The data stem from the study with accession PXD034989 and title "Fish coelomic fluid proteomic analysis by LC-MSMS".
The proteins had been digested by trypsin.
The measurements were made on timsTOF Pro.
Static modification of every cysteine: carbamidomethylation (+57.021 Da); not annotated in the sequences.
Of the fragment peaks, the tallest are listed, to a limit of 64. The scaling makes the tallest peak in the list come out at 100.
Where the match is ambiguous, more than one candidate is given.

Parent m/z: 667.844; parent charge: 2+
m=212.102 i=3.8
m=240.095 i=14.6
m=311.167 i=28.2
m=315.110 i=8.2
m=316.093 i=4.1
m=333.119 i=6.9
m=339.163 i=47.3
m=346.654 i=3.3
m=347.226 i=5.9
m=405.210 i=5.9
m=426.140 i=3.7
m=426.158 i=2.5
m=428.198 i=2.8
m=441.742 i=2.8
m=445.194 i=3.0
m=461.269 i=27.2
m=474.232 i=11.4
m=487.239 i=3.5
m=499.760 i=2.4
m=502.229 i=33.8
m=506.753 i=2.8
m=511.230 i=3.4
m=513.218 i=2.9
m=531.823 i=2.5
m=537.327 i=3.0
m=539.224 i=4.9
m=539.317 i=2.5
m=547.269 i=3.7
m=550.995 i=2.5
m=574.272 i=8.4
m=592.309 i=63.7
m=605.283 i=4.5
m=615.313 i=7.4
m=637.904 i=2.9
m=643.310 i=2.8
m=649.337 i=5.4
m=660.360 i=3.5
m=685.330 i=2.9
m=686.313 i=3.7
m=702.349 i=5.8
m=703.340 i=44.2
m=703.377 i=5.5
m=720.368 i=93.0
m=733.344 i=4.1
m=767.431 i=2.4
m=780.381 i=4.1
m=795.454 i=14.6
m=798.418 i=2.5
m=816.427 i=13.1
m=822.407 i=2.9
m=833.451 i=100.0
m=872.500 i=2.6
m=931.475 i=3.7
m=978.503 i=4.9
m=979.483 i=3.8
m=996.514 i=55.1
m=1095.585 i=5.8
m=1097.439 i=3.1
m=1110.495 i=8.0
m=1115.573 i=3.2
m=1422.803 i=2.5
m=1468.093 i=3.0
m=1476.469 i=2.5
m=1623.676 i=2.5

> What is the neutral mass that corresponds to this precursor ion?
1333.673 Da, calculated as (m/z − 1.00728) × 2.

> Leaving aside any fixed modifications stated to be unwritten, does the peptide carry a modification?
Yes. Mods: cyclisation to pyroglutamate on the N-terminus.

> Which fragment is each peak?
833.451	y7
720.368	y6
592.309	y5
996.514	y8
339.163	b3
703.340	y6-NH3
502.229	b4
311.167	a3
461.269	y4
240.095	b2
816.427	y7-NH3
474.232	a4
315.110	int(MNS-H2O)
615.313	b5
333.119	int(MNS)
347.226	y3
405.210	int(YLQ)
1095.585	y9
702.349	y6-H2O
978.503	y8-H2O
212.102	a2
979.483	y8-NH3

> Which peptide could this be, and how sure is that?
(pyro)-QQVYLQMNSLK 0.99